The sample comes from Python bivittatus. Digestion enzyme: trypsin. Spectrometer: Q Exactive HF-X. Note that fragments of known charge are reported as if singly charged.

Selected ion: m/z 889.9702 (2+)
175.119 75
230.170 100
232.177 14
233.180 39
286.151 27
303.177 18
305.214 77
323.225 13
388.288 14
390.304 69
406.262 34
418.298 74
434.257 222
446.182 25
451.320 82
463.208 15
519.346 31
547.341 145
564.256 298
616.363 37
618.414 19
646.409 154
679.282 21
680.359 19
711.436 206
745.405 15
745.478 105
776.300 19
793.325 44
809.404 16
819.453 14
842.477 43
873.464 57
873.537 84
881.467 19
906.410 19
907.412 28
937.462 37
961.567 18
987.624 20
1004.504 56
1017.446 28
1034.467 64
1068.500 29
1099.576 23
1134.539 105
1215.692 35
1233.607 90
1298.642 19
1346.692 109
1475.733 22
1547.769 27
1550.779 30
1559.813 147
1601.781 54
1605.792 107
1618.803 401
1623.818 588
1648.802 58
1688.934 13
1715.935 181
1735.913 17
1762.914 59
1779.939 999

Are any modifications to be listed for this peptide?
Yes, it is modified: a TMTpro tag on the N-terminus and carbamidomethylation on C10.

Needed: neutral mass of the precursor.
Computed: 1777.926 Da. Method: (m/z − 1.00728) × 2.

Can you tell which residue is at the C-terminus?
R (arginine).

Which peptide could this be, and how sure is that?
[TMTpro]-EIVVQINDTC[Carbamidomethyl]QR
How sure: 99%

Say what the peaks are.
y1 +R = 175.12, y2 +Q = 303.18, y3 +C[Carbamidomethyl] = 463.21, y4 +T = 564.26, y5 +D = 679.28, y6 +N = 793.33, y7 +I = 906.41, y8 +Q = 1034.47, b1 +[TMTpro]-E = 434.26, b2 +I = 547.34, b3 +V = 646.41, b4 +V = 745.48, b5 +Q = 873.54, b8 +IND = 1215.69, y2-NH3 = 286.15, y3-NH3 = 446.18, y6-NH3 = 776.30, y8-NH3 = 1017.45, a1 = 406.26, a2 = 519.35, a3 = 618.41, p-NH3(2+) = 881.47, cleaved tag = 305.21

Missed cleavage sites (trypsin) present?
There are none.

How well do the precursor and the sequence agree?
Theory gives m/z 889.9731; the error is then -3.3 ppm.

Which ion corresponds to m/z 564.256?
Ion: y4. m/z: 564.256. Corresponds to the last 4 residues (TCQR), charge 1+.

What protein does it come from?
DnaJ homolog subfamily A member 3, mitochondrial (DNAJA3, A0A9F3QUR9), residues 15 to 26.